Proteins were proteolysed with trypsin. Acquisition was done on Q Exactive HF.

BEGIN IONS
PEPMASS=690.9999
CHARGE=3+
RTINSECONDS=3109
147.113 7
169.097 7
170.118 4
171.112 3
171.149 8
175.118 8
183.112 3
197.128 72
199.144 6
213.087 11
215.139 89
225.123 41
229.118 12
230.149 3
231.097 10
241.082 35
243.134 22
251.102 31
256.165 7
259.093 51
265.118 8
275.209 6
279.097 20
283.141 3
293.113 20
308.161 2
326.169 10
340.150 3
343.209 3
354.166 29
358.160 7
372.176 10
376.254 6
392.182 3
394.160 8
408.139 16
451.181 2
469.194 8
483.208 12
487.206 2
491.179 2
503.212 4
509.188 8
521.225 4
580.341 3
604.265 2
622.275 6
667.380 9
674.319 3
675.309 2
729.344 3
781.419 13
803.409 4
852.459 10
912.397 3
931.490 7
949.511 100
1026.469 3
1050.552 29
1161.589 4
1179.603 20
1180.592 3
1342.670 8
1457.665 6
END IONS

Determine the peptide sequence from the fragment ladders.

With m/z 690.9999 and charge 3+, the precursor has a neutral mass of 2069.978 Da.

The y series goes from the C-terminus, and its starting value is water plus a proton (19.018):
y1 147.113: +128.095 = K
y2 275.209: +128.096 = K
y3 376.254: +101.045 = T
y5 580.341: +204.087 = perhaps F + G (order unknown)
y6 667.380: +87.039 = S
y7 781.419: +114.039 = N
y8 852.459: +71.040 = A
y9 949.511: +97.052 = P
y10 1050.552: +101.041 = T
y11 1179.603: +129.051 = E
y12 1342.670: +163.067 = Y
Difference between MH+ and the last y ion: 728.32 = an unread stretch

From a start of one proton (1.007), the b ions read from the N-terminal end:
b2 243.134: +242.127 = perhaps E + L/I, or K + N (order unknown)
b3 372.176: +129.042 = E
b(n) 729.344: +357.168 = an unread stretch

That gives <242.127>E<357.168>YETPANS<204.087>TKK; these steps do not settle the rest.

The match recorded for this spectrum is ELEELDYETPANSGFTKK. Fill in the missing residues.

242.127 = EL (calculated 242.127)
357.168 = ELD (calculated 357.154)
204.087 = GF (calculated 204.090)
Peptide mass: 2069.979 Da (calculated).

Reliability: 0.99
Matched peaks: 949.511 -> y_9+, 215.139 -> a_2+, 259.093 -> internal EE, 225.123 -> b_2-H2O+, 241.082 -> internal EE-H2O, 251.102 -> internal DY-CO, 1050.552 -> y_10+, 354.166 -> b_3-H2O+, 243.134 -> b_2+, 293.113 -> internal YE, 279.097 -> internal DY, 1179.603 -> y_11+, 408.139 -> internal DYE, 781.419 -> y_7+, 483.208 -> b_4-H2O+, 229.118 -> internal LD, 213.087 -> internal ET-H2O, 372.176 -> b_3+, 231.097 -> internal ET, 852.459 -> y_8+, 667.380 -> y_6+, 509.188 -> internal DYET, 394.160 -> internal YET, 265.118 -> internal YE-CO, 1342.670 -> y_12+, 147.113 -> y_1+, 931.490 -> y_9-H2O+, 358.160 -> internal ELD, 169.097 -> internal PA, 275.209 -> y_2+, 376.254 -> y_3+, 1457.665 -> y_13+, 521.225 -> internal ELDY, 1161.589 -> y_11-H2O+, 340.150 -> internal ELD-H2O, 580.341 -> y_5+, 230.149 -> internal TK, 729.344 -> b_6+, 283.141 -> internal PAN, 392.182 -> internal LDY, 487.206 -> internal EELD